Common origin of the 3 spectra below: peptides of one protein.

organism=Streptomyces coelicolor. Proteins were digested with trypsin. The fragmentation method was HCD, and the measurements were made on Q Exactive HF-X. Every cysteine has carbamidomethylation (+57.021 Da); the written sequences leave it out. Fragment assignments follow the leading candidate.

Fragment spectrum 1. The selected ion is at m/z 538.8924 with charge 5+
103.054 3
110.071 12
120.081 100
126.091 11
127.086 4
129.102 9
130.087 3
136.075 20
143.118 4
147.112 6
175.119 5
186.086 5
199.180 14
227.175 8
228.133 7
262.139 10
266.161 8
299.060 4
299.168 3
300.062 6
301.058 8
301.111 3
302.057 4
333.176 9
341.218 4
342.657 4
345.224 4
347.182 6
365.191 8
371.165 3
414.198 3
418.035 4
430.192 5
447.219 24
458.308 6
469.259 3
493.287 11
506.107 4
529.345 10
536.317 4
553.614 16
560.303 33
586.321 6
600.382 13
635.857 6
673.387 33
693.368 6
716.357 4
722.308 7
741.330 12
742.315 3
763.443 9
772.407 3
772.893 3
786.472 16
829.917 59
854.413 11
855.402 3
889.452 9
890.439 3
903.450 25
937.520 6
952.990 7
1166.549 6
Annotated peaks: y1 +K (147.11); y2 +D (262.14); y3 +A (333.18); y4 +N (447.22); y5 +I (560.30); y6 +I (673.39); y7 +I (786.47); b2 +GK(ac) (228.13); b3 +H (365.19); b4 +K (493.29); b8 (937.52); b10++ +PH (586.32); b11++ +V (635.86); b12++ +D (693.37); b14++ +TG (772.41); b15++ +D (829.92); b15+++ (553.61); b16++ +F (903.45); b17++ +V (952.99); y1-H2O (129.10); y1-NH3 (130.09); y4-NH3 (430.19); b3-H2O (347.18); int(NA) (186.09); int(II-CO) (199.18); int(II) (227.18); int(HK) (266.16); int(INA) (299.17); int(NAD) (301.11); int(IIN) (341.22); int(INAD) (414.20); immonium H (110.07); immonium F (120.08); immonium K(ac)-NH3 (126.09); immonium Y (136.08); immonium K(ac) (143.12)
Candidates, best first:
1) GK(ac)HKPIYAPHVDTGDFVIIINADK (prob. 0.98)

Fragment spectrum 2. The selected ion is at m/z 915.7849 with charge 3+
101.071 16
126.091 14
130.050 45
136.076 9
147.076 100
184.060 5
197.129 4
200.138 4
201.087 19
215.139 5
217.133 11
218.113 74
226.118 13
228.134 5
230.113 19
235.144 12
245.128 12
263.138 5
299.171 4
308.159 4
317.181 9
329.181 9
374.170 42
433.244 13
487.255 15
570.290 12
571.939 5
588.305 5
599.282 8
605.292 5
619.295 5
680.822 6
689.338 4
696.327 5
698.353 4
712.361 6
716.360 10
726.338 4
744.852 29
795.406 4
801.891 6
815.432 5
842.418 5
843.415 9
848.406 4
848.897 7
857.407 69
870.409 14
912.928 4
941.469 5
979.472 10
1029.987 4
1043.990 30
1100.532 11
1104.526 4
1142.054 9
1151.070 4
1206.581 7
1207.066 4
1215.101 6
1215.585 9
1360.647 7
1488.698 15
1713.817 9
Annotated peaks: y1 +Q (147.08); y2 +A (218.11); y3 +V (317.18); b2 +VY (263.14); b3 +K(ac) (433.24); b5 +GD (605.29); b7 +QH (870.41); b9 +PH (1104.53); b12 +GAQ (1360.65); b12++ (680.82); b13 +Q (1488.70); b13++ (744.85); b15 +PQ (1713.82); b15++ (857.41); b17++ +PF (979.47); b18++ +E (1043.99); b19++ +I (1100.53); y1-NH3 (130.05); y2-NH3 (201.09); y3-H2O (299.17); b2-H2O (245.13); b15-H2O++ (848.41); b15-NH3++ (848.90); b20-H2O++ (1142.05); b21-NH3++ (1206.58); a2 (235.14); a7 (842.42); int(IT-H2O) (197.13); int(K(ac)G-CO) (200.14); int(IT) (215.14); int(QP) (226.12); int(K(ac)G) (228.13); int(TQ) (230.11); int(TQV) (329.18); int(PFE) (374.17); int(PFEI) (487.26); int(PFEIT) (588.31); int(PQPFE) (599.28); int(PHGAQQ) (619.30); int(PQPFEI) (712.36); int(PFEITQ) (716.36); immonium Q (101.07); immonium K(ac)-NH3 (126.09); immonium Y (136.08)
Candidates, best first:
1) VYK(ac)GDQHPHGAQQPQPFEITQVAQ (prob. 0.99)

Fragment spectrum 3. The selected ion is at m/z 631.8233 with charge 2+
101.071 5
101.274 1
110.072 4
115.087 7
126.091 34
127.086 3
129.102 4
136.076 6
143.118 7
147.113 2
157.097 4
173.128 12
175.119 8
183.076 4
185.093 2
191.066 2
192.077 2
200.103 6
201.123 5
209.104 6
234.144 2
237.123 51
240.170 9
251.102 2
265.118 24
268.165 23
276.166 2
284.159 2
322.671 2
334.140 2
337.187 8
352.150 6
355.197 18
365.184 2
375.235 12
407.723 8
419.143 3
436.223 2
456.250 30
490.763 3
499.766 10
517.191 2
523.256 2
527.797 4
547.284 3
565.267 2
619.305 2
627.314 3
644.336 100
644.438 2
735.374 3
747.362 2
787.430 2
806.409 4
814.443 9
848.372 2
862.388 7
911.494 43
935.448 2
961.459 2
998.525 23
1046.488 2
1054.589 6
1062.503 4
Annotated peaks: y1 +R (175.12); y2 +T (276.17); y3 +V (375.24); y5 +GD (547.28); y6 +P (644.34); y6++ (322.67); y7 +K(ac) (814.44); y7++ (407.72); y8 +P (911.49); y8++ (456.25); y9 +S (998.53); y9++ (499.77); b2 +TY (265.12); b3 +S (352.15); b5 +PK(ac) (619.31); y6-NH3 (627.31); y9-H2O++ (490.76); b3-H2O (334.14); a2 (237.12); int(SP-CO) (157.10); int(VT-CO) (173.13); int(SP) (185.09); int(VT) (201.12); int(PK(ac)-CO) (240.17); int(YS) (251.10); int(PK(ac)) (268.17); int(SPK(ac)-H2O) (337.19); int(SPK(ac)) (355.20); immonium K(ac)-NH3 (126.09); immonium Y (136.08); immonium K(ac) (143.12)
Candidates, best first:
1) TYSPK(ac)PGDVTR (prob. 0.99)

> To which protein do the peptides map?
Large ribosomal subunit protein uL13 (rplM, Q53874).

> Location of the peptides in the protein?
TYSPKPGDVTR (3-13), GKHKPIYAPHVDTGDFVIIINADK (38-61), VYKGDQHPHGAQQPQPFEITQVAQ (124-147).

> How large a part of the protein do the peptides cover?
Coverage by residue: 59 of 147 (40%).